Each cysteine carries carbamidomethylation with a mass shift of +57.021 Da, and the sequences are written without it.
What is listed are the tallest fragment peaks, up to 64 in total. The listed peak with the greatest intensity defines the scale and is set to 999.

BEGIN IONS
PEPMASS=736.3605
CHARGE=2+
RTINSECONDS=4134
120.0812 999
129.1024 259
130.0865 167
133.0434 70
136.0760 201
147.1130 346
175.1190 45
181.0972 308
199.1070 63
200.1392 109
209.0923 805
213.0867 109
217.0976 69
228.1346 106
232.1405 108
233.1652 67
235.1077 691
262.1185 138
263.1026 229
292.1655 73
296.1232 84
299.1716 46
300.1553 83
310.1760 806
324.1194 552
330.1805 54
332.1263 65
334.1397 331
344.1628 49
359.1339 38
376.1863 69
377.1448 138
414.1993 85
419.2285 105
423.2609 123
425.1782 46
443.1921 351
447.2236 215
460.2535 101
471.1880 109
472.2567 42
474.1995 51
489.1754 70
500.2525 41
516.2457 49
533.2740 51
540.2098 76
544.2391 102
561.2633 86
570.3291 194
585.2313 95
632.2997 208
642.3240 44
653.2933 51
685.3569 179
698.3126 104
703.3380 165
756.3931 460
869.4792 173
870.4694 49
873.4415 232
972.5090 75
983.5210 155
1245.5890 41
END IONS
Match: EPDFNIADFIYK 0.99
Calculated monoisotopic mass: 1470.7031 Da
Share of listed intensity explained: 74%
Bonds covered: 8 of 11
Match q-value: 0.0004
Measured neutral mass: 1470.706 Da
Ions assigned:
120.08  immonium F
129.10  y1-H2O
130.09  y1-NH3
136.08  immonium Y
147.11  y1
199.11  a2
200.14  int NI-CO
209.09  b2-H2O
213.09  int PD
228.13  int NI
235.11  int DF-CO
262.12  int FN
263.10  int DF
292.17  y2-H2O
299.17  int NIA
300.16  int IAD
310.18  y2
324.12  b3-H2O
334.14  int ADF
376.19  int DFI
377.14  int DFN
414.20  int NIAD
423.26  y3
447.22  int IADF
471.19  b4-H2O
474.20  int PDFN
570.33  y4
585.23  b5-H2O
685.36  y5
698.31  b6-H2O
756.39  y6
869.48  y7
983.52  y8

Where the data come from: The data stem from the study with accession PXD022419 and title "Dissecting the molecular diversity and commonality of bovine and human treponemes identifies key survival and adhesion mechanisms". Recorded for this sample: organism: Treponema pedis; material: cell pellet. Digestion protease: trypsin. The instrument in this experiment was Q Exactive.